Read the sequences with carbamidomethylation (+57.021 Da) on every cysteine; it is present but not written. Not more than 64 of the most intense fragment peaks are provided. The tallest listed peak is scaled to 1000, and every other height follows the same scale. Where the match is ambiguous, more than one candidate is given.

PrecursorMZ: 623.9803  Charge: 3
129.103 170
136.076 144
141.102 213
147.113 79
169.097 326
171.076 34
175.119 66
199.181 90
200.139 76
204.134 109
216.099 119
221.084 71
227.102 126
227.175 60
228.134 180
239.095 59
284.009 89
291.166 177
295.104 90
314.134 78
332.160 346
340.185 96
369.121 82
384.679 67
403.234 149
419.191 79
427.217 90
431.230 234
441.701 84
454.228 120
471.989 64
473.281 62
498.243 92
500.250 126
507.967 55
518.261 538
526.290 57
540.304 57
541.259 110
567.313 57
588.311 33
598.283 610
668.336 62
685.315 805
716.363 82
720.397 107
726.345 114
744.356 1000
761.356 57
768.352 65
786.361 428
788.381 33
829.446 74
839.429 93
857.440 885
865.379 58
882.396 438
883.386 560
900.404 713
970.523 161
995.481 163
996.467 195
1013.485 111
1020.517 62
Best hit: PAYVSPEILNTSGSYSGK 99%
Modified residues: none | Protein: Tribbles homolog 2 (TRIB2, Q92519) | Order taken from the database: P1-A2, P6-E7
Identified fragments: 147.113 y(1) | 204.134 y(2) | 291.166 y(3) | 454.228 y(4) | 541.259 y(5) | 598.283 y(6) | 685.315 y(7) | 786.361 y(8) | 900.404 y(9) | 1013.485 y(10) | 169.097 b(2) | 332.160 b(3) | 431.230 b(4) | 518.261 b(5) | 744.356 b(7) | 857.440 b(8) | 970.523 b(9) | 129.103 y(1)-H2O | 768.352 y(8)-H2O | 384.679 y(8)-H2O++ | 882.396 y(9)-H2O | 883.386 y(9)-NH3 | 441.701 y(9)-H2O++ | 995.481 y(10)-H2O | 996.467 y(10)-NH3 | 498.243 y(10)-H2O++ | 500.250 b(5)-H2O | 726.345 b(7)-H2O | 839.429 b(8)-H2O | 141.102 a(2) | 403.234 a(4) | 716.363 a(7) | 829.446 a(8) | 199.181 int IL-CO | 200.139 int LN-CO | 216.099 int NT | 227.102 int PE | 227.175 int IL | 228.134 int LN | 314.134 int SPE | 340.185 int PEI | 427.217 int SPEI | 567.313 int PEILN | 136.076 imm. Y

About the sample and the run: This sample is of Homo sapiens origin. Note that fragmentation was by HCD.